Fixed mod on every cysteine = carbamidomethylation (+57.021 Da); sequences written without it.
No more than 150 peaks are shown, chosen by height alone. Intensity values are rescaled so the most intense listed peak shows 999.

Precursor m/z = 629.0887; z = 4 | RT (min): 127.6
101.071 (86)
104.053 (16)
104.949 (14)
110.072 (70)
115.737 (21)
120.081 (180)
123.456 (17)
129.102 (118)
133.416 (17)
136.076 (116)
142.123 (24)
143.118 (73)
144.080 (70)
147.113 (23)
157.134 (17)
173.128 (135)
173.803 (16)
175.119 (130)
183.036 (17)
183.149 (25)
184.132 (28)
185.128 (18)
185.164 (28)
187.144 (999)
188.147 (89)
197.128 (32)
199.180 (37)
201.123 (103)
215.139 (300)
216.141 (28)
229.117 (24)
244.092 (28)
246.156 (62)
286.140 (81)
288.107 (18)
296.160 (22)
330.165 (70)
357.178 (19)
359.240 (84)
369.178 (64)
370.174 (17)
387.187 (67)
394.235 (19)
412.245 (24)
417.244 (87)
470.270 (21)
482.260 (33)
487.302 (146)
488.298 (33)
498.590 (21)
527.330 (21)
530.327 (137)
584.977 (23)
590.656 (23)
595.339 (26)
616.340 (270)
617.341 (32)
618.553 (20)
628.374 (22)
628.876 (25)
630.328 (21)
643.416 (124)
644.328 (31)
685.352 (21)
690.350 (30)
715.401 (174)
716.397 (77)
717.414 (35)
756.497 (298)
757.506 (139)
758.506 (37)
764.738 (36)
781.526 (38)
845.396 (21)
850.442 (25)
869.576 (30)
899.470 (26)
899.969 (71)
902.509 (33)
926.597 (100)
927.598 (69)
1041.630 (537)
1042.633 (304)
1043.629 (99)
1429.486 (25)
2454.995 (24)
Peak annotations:
| m/z | ion |
|---|---|
| 175.119 | y1 |
| 187.144 | a2 |
| 188.147 | a2 isotope |
| 197.128 | b2-H2O |
| 215.139 | b2 |
| 216.141 | b2 isotope |
| 330.165 | DLT internal |
| 387.187 | DLTG internal |
| 417.244 | y3 |
| 530.327 | y4 |
| 643.416 | y5 |
| 715.401 | b8 |
| 899.969 | y16^2+ |
Peptide candidates:
1. TIGGVISSPELAEDLTGTEILLER 90%
PTMs: none
Calculated monoisotopic mass: 2512.3272 Da
Precursor mass error: -0.6 ppm
Explained intensity: 34%
Backbone bonds with an ion: 6 of 23
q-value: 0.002
Protein match: Spectrin alpha chain, erythrocytic 1 (Spta1, P08032)
Position in protein: 1305-1328
Measured neutral mass: 2512.326 Da
Order not shown by the fragments: T1-I2, G3-S8, P9-E19, L22-E23

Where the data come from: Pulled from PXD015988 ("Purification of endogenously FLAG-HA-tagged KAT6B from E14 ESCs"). Biological source: Mus musculus. Sample details: strain: E14 embryonic stem cells; material: nuclear extract; genotype: endogenous N-terminal FLAG-HA-tagged Kat6b; treatment: FLAG affinity purification, bait KAT6B; extract: anti-FLAG pull-down eluate, in-gel trypsin digest. Enzyme used for proteolysis: trypsin. The measurements used Orbitrap Fusion Lumos as the mass spectrometer and HCD for fragmentation.